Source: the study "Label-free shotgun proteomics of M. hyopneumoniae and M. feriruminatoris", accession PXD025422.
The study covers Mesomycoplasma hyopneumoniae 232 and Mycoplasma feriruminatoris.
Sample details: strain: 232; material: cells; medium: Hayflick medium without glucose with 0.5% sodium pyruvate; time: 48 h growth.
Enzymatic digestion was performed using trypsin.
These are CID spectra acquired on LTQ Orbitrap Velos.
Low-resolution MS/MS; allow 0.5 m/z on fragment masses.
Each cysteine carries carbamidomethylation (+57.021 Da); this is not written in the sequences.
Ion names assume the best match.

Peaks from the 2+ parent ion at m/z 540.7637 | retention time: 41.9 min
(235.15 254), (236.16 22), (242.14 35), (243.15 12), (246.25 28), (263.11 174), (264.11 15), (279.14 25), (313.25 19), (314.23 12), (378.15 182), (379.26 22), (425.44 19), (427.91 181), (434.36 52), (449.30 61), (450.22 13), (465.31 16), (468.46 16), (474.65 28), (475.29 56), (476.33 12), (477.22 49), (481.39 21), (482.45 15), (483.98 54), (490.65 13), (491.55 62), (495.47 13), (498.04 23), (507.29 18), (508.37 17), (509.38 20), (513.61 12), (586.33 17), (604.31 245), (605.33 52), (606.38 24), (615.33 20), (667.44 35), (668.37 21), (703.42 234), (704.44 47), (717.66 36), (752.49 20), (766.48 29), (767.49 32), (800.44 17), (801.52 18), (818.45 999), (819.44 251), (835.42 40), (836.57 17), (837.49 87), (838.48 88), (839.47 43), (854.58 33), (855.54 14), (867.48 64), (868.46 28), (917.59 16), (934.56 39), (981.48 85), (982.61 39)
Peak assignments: 246.25: y2 | 475.29: y4 | 604.31: y5 | 703.42: y6 | 818.45: y7 | 981.48: y8 | 263.11: b2 | 378.15: b3 | 477.22: b4 | 835.42: b7 | 934.56: b8 | 235.15: a2 | 449.30: a4 | 379.26: b3 13C | 476.33: y4 13C | 605.33: y5 13C | 704.44: y6 13C | 819.44: y7 13C | 836.57: b7 13C | 982.61: y8 13C
First choice: VYDVENDVK
P(correct): 99%
Other candidates: none
Molecular formula: C47H73N11O18
Calculated monoisotopic mass: 1079.5135 Da
Mass error: -0.6 ppm
Matched intensity: 68%
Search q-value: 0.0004
Measured neutral mass: 1079.513 Da
Residues the ladder does not order: N6-D7